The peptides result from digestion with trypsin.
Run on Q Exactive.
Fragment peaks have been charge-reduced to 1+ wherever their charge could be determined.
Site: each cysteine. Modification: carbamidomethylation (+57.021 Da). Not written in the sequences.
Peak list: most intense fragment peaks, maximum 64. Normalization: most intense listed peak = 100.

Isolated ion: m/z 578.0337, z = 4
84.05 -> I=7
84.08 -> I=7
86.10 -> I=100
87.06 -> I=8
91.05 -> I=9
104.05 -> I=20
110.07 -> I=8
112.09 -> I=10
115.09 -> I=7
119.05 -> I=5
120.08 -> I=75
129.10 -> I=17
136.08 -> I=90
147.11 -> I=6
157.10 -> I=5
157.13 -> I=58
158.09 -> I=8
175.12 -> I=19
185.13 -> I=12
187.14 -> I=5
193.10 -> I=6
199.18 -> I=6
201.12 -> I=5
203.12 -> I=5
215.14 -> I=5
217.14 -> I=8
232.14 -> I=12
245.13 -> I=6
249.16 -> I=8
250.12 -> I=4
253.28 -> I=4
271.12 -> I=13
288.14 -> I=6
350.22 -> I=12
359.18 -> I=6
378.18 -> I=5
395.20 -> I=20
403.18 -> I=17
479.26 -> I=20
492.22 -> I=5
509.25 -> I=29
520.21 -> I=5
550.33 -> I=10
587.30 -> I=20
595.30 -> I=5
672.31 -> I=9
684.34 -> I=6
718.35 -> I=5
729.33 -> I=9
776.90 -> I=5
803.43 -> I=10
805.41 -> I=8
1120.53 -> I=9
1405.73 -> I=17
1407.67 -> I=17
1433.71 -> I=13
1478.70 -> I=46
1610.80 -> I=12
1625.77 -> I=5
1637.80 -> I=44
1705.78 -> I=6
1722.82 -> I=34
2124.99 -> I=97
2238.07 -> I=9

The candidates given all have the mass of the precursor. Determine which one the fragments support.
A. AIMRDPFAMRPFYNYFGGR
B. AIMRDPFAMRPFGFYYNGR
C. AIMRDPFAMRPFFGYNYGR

Answer C: AIMRDPFAMRPFFGYNYGR. Matching b and y ions: 14 for A, 17 for B and 19 for C.

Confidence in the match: 99%
Annotated peaks:
- 86.10: immonium L/I
- 87.06: immonium N
- 104.05: immonium M
- 112.09: immonium R-NH3
- 120.08: immonium F
- 136.08: immonium Y
- 157.13: a2
- 158.09: y1-NH3
- 175.12: y1
- 185.13: b2
- 217.14: int(PF-CO)
- 232.14: y2
- 245.13: int(PF)
- 378.18: y3-NH3
- 395.20: y3
- 403.18: int(MRD)
- 492.22: y4-NH3
- 509.25: y4
- 587.30: b5
- 595.30: b10++
- 672.31: y5
- 684.34: b6
- 729.33: y6
- 1120.53: y9
- 1407.67: y11
- 1433.71: b12
- 1478.70: y12
- 1625.77: y13
- 1637.80: b14
- 1705.78: y14-NH3
- 1722.82: y14
- 2124.99: y17
- 2238.07: y18